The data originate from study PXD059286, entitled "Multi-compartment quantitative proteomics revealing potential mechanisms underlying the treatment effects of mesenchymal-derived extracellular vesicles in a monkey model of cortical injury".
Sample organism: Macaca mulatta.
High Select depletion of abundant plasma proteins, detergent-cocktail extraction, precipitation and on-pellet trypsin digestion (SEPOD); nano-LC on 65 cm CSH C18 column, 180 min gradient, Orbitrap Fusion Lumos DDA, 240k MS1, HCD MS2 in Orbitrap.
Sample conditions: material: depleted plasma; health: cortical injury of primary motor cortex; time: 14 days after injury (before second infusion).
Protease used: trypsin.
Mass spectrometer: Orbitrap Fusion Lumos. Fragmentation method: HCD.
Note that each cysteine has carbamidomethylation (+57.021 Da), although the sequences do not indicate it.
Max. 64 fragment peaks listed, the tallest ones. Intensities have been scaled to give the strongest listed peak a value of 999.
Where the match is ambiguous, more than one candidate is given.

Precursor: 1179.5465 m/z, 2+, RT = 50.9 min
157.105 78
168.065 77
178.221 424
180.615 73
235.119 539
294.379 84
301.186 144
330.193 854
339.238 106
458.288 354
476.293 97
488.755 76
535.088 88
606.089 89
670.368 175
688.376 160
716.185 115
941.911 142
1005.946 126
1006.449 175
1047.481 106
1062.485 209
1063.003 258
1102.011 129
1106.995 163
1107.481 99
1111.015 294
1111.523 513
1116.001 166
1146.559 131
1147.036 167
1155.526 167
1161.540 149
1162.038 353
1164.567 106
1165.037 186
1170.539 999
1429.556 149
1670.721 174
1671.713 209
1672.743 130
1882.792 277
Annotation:
y3 301.19
y13 1429.56
y15 1670.72
y17 1882.79
y17++ 941.91
y18++ 1005.95
y19++ 1062.49
y20++ 1111.02
b2 235.12
b4 476.29
b6 688.38
y20-H2O++ 1102.01
b3-H2O 330.19
b4-H2O 458.29
b6-H2O 670.37
prec-H2O++ 1170.54
internal PLK 339.24
y18++ 13C 1006.45
y20++ 13C 1111.52
y15 13C 1671.71
Proposed peptide: HPLKPDIQPFPQSASESCPGK + a calcium ion in place of two protons (+37.947 Da) (site open)
Match confidence: 0.40
Neutral mass: 2357.078 Da